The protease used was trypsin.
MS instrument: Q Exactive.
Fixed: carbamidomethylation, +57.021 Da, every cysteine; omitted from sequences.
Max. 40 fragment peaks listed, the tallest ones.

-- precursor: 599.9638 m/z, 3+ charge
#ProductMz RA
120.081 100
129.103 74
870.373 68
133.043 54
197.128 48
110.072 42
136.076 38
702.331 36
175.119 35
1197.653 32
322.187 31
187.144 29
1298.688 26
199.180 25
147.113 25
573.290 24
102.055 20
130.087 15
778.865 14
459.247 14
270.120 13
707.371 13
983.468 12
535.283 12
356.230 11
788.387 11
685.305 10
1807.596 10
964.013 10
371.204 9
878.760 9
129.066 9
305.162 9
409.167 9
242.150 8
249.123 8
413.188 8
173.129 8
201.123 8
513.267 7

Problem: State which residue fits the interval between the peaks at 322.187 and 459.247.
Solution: The interval measures 137.060 and matches histidine (H), residue mass 137.059.

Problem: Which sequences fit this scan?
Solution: (-17.03)-QLCDVRDLLENHFR
Estimated probability: 0.99

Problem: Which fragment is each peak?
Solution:
imm. E	102.055
imm. H	110.072
imm. F	120.081
imm. C(cam)	133.043
y1	175.119
a2	197.128
y2-NH3	305.162
y2	322.187
internal-DVR	371.204
y3	459.247
y8-H2O++	513.267
y4	573.290
y5-NH3	685.305
y5	702.331
y11++	707.371
y12-NH3++	778.865
b7	870.373
b8	983.468
y10	1298.688

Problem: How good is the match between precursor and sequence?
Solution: Calculation gives m/z 599.9615, hence an error of +3.8 ppm.